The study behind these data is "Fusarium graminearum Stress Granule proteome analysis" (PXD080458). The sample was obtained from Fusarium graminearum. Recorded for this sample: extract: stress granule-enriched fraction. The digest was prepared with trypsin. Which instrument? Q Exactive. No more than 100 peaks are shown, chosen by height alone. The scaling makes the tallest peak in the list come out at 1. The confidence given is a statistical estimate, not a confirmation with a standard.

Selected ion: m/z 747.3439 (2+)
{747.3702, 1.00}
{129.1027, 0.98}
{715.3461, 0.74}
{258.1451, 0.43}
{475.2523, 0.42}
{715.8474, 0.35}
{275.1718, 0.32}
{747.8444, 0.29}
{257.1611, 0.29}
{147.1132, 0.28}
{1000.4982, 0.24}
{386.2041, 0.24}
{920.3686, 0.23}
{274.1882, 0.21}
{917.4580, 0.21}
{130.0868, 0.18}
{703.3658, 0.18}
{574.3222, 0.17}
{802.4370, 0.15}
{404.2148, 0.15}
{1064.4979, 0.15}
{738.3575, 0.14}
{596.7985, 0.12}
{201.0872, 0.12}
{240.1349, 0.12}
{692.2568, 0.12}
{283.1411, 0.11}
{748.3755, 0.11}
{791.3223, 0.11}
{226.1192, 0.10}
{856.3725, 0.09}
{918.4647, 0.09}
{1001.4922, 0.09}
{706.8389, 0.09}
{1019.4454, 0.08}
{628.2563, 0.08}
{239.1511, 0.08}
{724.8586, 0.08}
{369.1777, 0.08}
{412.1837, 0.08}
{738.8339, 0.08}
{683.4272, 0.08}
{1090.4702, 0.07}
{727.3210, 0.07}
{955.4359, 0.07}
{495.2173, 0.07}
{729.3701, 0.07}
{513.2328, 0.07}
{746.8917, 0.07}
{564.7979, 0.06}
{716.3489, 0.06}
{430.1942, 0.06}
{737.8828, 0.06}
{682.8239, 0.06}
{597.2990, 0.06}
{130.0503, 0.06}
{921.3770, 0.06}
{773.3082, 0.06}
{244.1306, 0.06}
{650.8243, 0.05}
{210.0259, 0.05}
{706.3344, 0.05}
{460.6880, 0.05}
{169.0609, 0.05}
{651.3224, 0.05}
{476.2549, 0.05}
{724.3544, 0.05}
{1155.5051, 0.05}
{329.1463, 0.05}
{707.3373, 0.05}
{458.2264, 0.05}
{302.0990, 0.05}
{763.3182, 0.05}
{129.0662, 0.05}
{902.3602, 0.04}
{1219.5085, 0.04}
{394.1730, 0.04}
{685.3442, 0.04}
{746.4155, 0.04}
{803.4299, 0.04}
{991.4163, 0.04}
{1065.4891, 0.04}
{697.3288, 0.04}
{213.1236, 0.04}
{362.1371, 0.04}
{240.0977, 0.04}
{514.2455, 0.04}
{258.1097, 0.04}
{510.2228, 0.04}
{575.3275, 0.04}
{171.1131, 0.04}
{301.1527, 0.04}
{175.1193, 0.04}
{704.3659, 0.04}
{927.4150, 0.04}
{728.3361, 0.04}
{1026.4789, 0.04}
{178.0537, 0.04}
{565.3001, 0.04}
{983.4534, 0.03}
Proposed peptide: [+42.0106]-SGDKM[+15.9949]DVEVAEQK
Estimated probability: 99%
Modifications: acetylation on the N-terminus and oxidation on M5
Molecular formula: C60H100N16O26S
Mass error: +1.1 ppm
Intensity explained: 69%
Residues the ladder does not order: G2-D3
Peaks accounted for:
129.10,y1-H2O+
130.05,b1+
130.09,y1-NH3+
147.11,y1+
169.06,b2-H2O+
171.11,internal-VA
201.09,internal-AE
240.10,internal-EQ-H2O
244.13,internal-DK
257.16,y2-H2O+
258.11,internal-EQ
258.15,y2-NH3+
275.17,y2+
301.15,internal-GDK
302.10,b3+
329.15,internal-AEQ
362.14,internal-M[+15.9949]DV
386.20,y3-H2O+
404.21,y3+
412.18,b4-H2O+
430.19,b4+
458.23,y4-NH3+
460.69,b8++
475.25,y4+
476.25,y4+ isotope
510.22,b9++
513.23,b5-CH4SO+
564.80,y10-CH4SO++
565.30,y10-CH4SO++ isotope
574.32,y5+
575.33,y5+ isotope
596.80,y10++
597.30,y10++ isotope
628.26,b6-CH4SO+
650.82,y12-CH4SO++
651.32,y12-CH4SO++ isotope
682.82,y12++
692.26,b6+
703.37,y6+
704.37,y6+ isotope
715.35,parent-CH4SO++
715.85,parent-CH4SO++ isotope
716.35,parent-CH4SO++ 2nd isotope
738.83,parent-NH3++
773.31,b7-H2O+
791.32,b7+
802.44,y7+
856.37,b8-CH4SO+
902.36,b8-H2O+
917.46,y8+
918.46,y8+ isotope
920.37,b8+
921.38,b8+ isotope
955.44,b9-CH4SO+
1000.50,y9-CH4SO+
1019.45,b9+
1026.48,b10-CH4SO+
1064.50,y9+
1090.47,b10+
1219.51,b11+